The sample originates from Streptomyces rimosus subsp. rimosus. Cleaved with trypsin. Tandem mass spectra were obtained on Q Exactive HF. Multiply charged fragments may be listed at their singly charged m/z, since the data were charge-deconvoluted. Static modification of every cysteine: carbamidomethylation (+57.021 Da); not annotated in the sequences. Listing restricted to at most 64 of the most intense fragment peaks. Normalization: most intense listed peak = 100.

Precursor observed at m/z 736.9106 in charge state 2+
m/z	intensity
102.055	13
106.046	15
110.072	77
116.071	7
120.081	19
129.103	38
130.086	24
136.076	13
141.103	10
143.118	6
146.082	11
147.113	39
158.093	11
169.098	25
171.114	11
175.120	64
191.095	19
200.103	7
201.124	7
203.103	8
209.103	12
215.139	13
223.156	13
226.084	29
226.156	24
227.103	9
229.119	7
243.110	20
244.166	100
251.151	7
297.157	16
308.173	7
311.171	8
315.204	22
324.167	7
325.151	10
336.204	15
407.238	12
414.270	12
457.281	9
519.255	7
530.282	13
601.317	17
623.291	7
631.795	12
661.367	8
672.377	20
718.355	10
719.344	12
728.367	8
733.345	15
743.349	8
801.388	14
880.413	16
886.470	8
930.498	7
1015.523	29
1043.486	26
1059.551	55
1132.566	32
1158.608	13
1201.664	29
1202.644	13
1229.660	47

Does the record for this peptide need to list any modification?
No, nothing to report.

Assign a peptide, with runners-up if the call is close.
LTEARPYVEVAPK
P(correct): 0.99

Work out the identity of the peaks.
102.06: immonium E, 129.10: y1-H2O, 130.09: y1-NH3, 136.08: immonium Y, 147.11: y1, 215.14: b2, 226.16: y2-H2O, 244.17: y2, 315.20: y3, 414.27: y4, 530.28: b9(2+), 930.50: b8, 1059.55: b9, 1158.61: b10, 1201.66: a11, 1229.66: b11

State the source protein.
5'-3' exonuclease (ypcP, A0ABY3ZAI6), residues 243 to 255.